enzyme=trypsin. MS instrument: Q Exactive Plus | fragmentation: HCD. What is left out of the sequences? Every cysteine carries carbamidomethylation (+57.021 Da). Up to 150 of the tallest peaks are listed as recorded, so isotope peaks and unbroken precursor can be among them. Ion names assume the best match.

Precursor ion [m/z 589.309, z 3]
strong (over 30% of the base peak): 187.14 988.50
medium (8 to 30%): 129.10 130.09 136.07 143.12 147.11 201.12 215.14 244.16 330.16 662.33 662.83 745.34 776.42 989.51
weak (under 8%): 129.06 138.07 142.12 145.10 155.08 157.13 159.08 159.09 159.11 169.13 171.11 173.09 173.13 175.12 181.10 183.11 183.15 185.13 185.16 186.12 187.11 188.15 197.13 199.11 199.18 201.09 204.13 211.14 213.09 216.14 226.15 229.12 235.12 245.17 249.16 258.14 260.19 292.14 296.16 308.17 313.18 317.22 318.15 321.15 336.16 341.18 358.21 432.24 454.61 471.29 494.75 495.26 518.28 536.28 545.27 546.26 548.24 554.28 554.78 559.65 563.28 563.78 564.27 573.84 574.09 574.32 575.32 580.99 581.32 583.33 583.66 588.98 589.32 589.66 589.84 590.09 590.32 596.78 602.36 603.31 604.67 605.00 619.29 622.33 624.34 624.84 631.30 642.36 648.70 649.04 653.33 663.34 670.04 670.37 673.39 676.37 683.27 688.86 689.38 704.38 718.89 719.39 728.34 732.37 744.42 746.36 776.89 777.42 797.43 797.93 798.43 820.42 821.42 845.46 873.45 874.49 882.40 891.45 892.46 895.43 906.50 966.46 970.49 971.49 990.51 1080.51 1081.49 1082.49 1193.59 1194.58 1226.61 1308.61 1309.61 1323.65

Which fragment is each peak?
[(147.11, "y1"), (244.16, "y2"), (358.21, "y3"), (471.29, "y4"), (776.42, "y7"), (891.45, "y8"), (988.50, "y9"), (494.75, "y9++"), (563.28, "y10++"), (1226.61, "y11"), (1323.65, "y12"), (662.33, "y12++"), (215.14, "b2"), (330.16, "b3"), (129.10, "y1-H2O"), (130.09, "y1-NH3"), (226.15, "y2-H2O"), (341.18, "y3-NH3"), (970.49, "y9-H2O"), (554.28, "y10-H2O++"), (653.33, "y12-H2O++"), (197.13, "b2-H2O"), (187.14, "a2"), (157.13, "AL-CO internal"), (171.11, "PT-CO internal"), (181.10, "PT-H2O internal"), (183.15, "LP-CO internal"), (185.13, "AL internal"), (199.11, "PT internal"), (201.12, "ID-CO internal"), (211.14, "LP internal"), (213.09, "PN[+0.9840] internal"), (229.12, "ID internal"), (235.12, "HP internal"), (318.15, "PTH-H2O internal"), (336.16, "PTH internal"), (548.24, "PTHPN[+0.9840] internal"), (631.30, "PN[+0.9840]SFAL internal"), (188.15, "a2 iso1"), (216.14, "b2 iso1"), (245.17, "y2 iso1"), (495.26, "y9++ iso1"), (554.78, "y10-H2O++ iso1"), (563.78, "y10++ iso1"), (662.83, "y12++ iso1"), (663.34, "y12++ iso2"), (777.42, "y7 iso1"), (892.46, "y8 iso1"), (989.51, "y9 iso1"), (990.51, "y9 iso2")]

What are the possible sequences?
TIDLPTHPN[+0.9840]SFALNPK
Estimated probability: 0.99
Also possible: none

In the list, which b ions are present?
b2 and b3.

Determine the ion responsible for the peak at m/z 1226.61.
m/z 1226.61 represents y11, namely the last 11 residues (THPNSFALNPK), charge 1+.

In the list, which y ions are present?
y1, y2, y3, y4, y7, y8, y9, y10, y11 and y12.